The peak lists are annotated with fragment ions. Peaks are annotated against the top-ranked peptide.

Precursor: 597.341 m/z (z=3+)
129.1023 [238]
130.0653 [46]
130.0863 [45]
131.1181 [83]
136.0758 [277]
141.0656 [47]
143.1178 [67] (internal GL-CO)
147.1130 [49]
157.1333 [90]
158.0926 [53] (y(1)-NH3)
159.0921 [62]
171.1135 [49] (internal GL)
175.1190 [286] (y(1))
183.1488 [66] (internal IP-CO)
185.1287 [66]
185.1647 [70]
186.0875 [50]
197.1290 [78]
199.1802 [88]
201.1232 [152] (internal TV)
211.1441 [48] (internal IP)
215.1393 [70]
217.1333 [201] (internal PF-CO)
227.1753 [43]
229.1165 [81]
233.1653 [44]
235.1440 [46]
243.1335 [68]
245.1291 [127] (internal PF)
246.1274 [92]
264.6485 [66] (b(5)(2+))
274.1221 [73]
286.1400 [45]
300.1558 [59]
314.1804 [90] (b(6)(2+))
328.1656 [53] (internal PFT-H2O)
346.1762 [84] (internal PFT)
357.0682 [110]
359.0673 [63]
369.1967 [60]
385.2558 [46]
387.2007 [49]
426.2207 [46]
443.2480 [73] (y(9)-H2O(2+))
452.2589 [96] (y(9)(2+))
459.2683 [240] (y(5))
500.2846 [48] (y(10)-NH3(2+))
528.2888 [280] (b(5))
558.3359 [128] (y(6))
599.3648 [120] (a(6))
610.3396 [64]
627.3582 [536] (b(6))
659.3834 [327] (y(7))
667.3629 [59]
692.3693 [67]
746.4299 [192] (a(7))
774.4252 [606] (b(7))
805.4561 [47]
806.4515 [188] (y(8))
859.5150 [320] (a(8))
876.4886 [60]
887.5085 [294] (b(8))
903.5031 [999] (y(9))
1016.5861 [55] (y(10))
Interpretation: RTAAQVFIPFTVGGGLR, almost certain
Calculated monoisotopic mass: 1788.9999 Da | Intensity explained: 69% | Cleavages seen: 9 of 16

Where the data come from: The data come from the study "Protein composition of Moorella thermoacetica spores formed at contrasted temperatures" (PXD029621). The sample was obtained from Moorella thermoacetica ATCC 39073. Sample details: strain: ATCC 39073; material: spores; treatment: sporulation at 55 °C; medium: meat liver agar; extract: total spore protein extract. The enzyme used for digestion was trypsin. Fragmentation: HCD; instrument: Exactive Plus.